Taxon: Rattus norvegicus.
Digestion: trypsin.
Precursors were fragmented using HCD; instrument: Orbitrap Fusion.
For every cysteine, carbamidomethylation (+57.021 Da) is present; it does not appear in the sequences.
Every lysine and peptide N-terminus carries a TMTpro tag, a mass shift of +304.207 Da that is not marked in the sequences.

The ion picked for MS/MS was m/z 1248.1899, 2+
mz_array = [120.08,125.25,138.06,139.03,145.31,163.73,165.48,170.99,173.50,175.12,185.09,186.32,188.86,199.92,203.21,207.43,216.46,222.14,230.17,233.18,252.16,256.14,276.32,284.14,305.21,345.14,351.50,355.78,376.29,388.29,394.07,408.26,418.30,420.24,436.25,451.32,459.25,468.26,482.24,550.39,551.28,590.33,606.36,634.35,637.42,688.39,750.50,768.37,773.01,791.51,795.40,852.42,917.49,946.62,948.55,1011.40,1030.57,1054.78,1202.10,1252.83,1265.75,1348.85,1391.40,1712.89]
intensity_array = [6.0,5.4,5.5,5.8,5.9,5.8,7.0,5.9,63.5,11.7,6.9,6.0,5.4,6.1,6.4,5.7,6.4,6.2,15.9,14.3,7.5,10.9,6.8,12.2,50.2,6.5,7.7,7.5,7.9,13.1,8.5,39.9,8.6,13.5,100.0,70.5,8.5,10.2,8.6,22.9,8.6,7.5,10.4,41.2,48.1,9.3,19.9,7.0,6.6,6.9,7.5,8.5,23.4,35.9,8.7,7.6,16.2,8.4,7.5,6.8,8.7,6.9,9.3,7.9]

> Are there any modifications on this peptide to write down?
No, there is none to report.

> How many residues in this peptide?
Residue count: 17.

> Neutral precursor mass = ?
Evaluating 2 × (m/z − 1.00728) gives 2494.365 Da.

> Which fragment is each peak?
185.09 [internal SP] | 256.14 [internal PW-CO] | 284.14 [internal PW] | 305.21 [whole tag] | 408.26 [a1] | 436.25 [b1] | 451.32 [y1] | 468.26 [internal PWLA] | 482.24 [internal PTPW] | 550.39 [y2] | 606.36 [a3] | 634.35 [b3] | 637.42 [y3] | 750.50 [y4] | 917.49 [b5] | 946.62 [y6] | 1030.57 [b6] | 1265.75 [y9]

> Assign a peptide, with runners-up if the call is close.
MPTPWLAEMTSPVISVK
Probability: 90%
Other possibilities: none in contention